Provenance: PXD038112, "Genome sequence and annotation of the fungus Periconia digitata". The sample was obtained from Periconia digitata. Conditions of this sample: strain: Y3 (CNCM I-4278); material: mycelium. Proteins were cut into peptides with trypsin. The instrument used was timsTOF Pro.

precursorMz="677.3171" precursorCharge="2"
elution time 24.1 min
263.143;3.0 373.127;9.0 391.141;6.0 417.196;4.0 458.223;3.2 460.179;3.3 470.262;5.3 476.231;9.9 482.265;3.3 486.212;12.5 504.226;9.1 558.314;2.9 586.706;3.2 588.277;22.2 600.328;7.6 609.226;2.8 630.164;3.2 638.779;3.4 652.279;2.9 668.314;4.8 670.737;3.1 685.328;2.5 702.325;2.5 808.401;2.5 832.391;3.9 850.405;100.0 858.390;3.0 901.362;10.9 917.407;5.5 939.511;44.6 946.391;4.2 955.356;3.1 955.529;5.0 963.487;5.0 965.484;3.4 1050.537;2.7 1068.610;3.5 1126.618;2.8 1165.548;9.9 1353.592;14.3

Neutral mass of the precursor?
1352.620 Da, obtained as 2 × (m/z − 1.00728).

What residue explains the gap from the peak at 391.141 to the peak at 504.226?
Here the gap is 113.085, a match for leucine or isoleucine (L/I) with its residue mass of 113.084.

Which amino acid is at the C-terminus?
That is phenylalanine (F).

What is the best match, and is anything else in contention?
* STDSLPTTC[+57.0215]KPF, probability 0.99

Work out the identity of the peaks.
850.405: y7
588.277: internal PTTC[+57.0215]K
486.212: b5-18
476.231: a5
1165.548: y10
504.226: b5
373.127: b4-18
391.141: b4
963.487: y8
668.314: precursor-18^2
417.196: y7-17^2
832.391: y7-18
460.179: internal PTTC[+57.0215]
702.325: b7
685.328: internal PTTC[+57.0215]KP

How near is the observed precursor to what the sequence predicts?
m/z calculated: 677.3214. Resulting error: -6.3 ppm.

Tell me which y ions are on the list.
y7, y8 and y10.